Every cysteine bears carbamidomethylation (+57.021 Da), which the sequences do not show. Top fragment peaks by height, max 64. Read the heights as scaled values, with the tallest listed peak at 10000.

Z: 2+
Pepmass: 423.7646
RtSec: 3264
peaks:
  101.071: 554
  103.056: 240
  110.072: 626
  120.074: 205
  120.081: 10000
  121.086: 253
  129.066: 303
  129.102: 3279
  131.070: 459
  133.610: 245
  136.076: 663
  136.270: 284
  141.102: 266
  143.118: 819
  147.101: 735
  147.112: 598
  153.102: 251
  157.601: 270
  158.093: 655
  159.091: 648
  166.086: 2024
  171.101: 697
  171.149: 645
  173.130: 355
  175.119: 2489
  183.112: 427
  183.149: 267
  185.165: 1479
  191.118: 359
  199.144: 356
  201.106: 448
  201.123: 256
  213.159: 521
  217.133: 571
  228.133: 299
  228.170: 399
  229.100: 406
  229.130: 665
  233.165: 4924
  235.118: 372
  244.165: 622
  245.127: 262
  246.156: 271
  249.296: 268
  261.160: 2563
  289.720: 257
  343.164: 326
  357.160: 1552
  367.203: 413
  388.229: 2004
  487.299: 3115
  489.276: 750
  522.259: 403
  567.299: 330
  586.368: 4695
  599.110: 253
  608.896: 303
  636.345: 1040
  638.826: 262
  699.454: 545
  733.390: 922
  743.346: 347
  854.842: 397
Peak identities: y1 +R = 175.119, y2 +A = 246.156, y4 +AA = 388.229, y5 +V = 487.299, y6 +V = 586.368, y7 +L = 699.454, b2 +FL = 261.160, y1-NH3 = 158.093, y2-NH3 = 229.130, a2 = 233.165, VV-CO internal = 171.149, LV-CO internal = 185.165, VV internal = 199.144, LV internal = 213.159, imm(F) = 120.081, imm(F) isotope = 121.086
Call: FLVVAAAR, 0.99
Modified residues: none | Molecular formula: C40H67N11O9 | Explained intensity: 57% | Bonds covered: 6 of 7 | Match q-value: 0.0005 | Measured neutral mass: 845.515 Da

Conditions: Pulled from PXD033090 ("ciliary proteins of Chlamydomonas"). Sample from Chlamydomonas reinhardtii. Sample details: strain: 21gr (CC-1690, mt+); genotype: wild type; material: cilia. Digest: trypsin. Precursors were fragmented using HCD; instrument: Q Exactive HF.